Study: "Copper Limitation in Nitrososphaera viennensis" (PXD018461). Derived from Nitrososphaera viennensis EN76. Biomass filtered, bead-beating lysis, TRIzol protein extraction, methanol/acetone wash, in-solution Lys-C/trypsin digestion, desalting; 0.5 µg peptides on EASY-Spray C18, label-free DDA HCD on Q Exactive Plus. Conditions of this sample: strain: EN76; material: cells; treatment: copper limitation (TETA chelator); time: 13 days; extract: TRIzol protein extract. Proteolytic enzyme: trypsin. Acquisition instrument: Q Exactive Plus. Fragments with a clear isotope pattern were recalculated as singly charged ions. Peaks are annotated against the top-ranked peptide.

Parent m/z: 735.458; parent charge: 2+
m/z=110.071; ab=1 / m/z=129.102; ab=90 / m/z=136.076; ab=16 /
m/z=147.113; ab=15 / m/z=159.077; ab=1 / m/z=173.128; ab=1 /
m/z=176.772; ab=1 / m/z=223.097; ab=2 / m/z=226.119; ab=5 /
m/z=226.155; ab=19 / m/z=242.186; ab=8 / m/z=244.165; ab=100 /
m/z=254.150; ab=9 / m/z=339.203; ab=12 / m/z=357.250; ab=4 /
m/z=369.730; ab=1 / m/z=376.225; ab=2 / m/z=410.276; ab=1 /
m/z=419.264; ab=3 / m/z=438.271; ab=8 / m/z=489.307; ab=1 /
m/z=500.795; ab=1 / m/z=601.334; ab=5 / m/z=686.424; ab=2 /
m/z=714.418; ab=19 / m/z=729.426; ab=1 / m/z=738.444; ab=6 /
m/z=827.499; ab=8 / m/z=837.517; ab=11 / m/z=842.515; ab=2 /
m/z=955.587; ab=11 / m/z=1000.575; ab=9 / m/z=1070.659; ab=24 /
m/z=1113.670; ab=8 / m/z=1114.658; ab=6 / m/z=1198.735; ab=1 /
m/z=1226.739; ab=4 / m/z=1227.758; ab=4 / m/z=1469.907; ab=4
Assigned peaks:
ion	m/z
y1 +K	147.11
y2 +P	244.17
y3 +I	357.25
y9	1070.66
b2 +AS	159.08
b7	738.44
b7^2+	369.73
b8 +V	837.52
b8^2+	419.26
b9 +Y	1000.58
b9^2+	500.80
b10 +L	1113.67
b11 +I	1226.74
y1-H2O	129.10
y2-H2O	226.16
b3-H2O	254.15
precursor	1469.91
PQ internal	226.12
IK internal	242.19
PQL internal	339.20
LVY internal	376.23
PQLV internal	438.27
LVYL internal	489.31
PQLVY internal	601.33
PQLVYL internal	714.42
immonium Y	136.08
Top hit: ASIKPQLVYLIPK [0.99]
Elemental formula: C71H120N16O17 | Calculated mass: 1468.9017 Da | Backbone bonds with an ion: 8 of 12 | Protein's organism: Nitrososphaera viennensis | Measured neutral mass: 1468.901 Da | Residues the ladder does not order: A1-S2, I3-K4, P5-L7